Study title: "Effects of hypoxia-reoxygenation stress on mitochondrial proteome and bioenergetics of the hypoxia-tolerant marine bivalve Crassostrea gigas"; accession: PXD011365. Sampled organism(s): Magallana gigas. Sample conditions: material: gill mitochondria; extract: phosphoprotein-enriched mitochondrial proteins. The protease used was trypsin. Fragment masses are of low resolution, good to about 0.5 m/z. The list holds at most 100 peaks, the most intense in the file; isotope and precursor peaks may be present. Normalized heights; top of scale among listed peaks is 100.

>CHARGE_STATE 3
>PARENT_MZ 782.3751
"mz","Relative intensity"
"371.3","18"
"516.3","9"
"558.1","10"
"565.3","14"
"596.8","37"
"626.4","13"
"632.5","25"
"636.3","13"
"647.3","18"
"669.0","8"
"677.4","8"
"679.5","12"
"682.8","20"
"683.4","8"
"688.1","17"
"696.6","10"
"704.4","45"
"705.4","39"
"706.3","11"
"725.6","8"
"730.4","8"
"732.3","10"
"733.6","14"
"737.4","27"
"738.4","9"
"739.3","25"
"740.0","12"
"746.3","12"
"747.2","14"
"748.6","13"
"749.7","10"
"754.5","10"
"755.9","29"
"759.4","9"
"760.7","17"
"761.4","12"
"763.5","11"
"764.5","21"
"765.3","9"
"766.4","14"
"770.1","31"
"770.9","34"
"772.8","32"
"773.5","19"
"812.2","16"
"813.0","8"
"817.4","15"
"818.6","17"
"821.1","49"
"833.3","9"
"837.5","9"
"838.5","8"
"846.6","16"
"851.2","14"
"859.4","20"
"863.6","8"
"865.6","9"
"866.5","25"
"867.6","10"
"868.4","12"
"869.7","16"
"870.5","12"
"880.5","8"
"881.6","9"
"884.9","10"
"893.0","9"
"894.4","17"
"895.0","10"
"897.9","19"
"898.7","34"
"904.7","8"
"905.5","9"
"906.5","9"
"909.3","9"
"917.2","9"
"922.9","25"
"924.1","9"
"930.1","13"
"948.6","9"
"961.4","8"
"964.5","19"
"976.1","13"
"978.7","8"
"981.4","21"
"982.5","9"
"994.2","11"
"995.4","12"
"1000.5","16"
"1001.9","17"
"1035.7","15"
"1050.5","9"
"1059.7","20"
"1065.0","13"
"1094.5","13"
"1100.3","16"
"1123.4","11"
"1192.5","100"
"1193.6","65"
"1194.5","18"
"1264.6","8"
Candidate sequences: {"INQMAFYILQEQETAM(ox)AAEK": 0.99}
Calculated mass: 2344.1079 Da
Matched intensity: 22%
Cleavages seen: 14 of 19
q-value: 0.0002
Observed mass: 2344.103 Da
Residues the ladder does not order: I1-N2, A5-F6, E11-Q12, M16-A18
Fragment ions:
ion	m/z
y14^2+	821.1
y7	737.4
y8	866.5
y13^2+	739.3
b8	981.4
y18^2+	1059.7
y12^2+	682.8
b16^2+ or b8-17	964.5
b19^2+	1100.3
b18^2+	1035.7
y5	565.3
y16^2+	930.1
y6	636.3
y11^2+	626.4
b9	1094.5
b7	868.4
y17^2+	995.4
y10	1123.4
y8 isotope	867.6
b8 isotope	982.5
y7 isotope	738.4